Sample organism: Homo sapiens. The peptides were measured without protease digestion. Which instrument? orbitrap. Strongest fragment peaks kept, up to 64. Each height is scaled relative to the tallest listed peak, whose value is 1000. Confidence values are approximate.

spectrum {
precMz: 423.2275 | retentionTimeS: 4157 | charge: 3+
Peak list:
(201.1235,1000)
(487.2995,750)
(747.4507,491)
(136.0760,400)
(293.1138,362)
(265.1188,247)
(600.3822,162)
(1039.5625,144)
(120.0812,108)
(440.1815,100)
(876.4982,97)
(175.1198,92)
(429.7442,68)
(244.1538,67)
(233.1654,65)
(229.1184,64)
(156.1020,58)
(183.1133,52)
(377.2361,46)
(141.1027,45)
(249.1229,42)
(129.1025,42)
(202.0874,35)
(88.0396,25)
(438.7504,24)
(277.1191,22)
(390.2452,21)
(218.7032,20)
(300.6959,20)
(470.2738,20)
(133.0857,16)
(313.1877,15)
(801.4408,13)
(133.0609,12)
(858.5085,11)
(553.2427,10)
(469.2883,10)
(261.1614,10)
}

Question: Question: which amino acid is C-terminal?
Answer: The residue is arginine (R).

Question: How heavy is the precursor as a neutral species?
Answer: Evaluating 3 × (m/z − 1.00728) gives 1266.661 Da.

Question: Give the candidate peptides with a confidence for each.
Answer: DIYEFLPSKR, probability 0.99

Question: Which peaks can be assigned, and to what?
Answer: [(88.0396, "a1"), (120.0812, "Imm-F"), (136.0760, "Imm-Y"), (175.1198, "y1"), (201.1235, "a2"), (229.1184, "b2"), (233.1654, "internal-FL-CO"), (244.1538, "y4^2+"), (249.1229, "internal-EF-CO"), (261.1614, "internal-FL"), (265.1188, "internal-YE-CO"), (277.1191, "internal-EF"), (293.1138, "internal-YE"), (300.6959, "y5^2+"), (313.1877, "internal-PSK"), (390.2452, "y3"), (429.7442, "y7-H2O^2+"), (438.7504, "y7^2+"), (440.1815, "internal-YEF"), (469.2883, "y4-H2O"), (470.2738, "y4-NH3"), (487.2995, "y4"), (600.3822, "y5"), (747.4507, "y6"), (876.4982, "y7"), (1039.5625, "y8")]

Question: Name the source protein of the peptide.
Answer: Beta-galactoside alpha-2,6-sialyltransferase 1 (ST6GAL1, P15907), residues 339 to 348.

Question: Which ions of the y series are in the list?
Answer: y1, y3, y4, y5, y6, y7 and y8.

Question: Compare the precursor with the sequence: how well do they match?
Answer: Referenced to the computed m/z of 423.2276, the error is -0.1 ppm.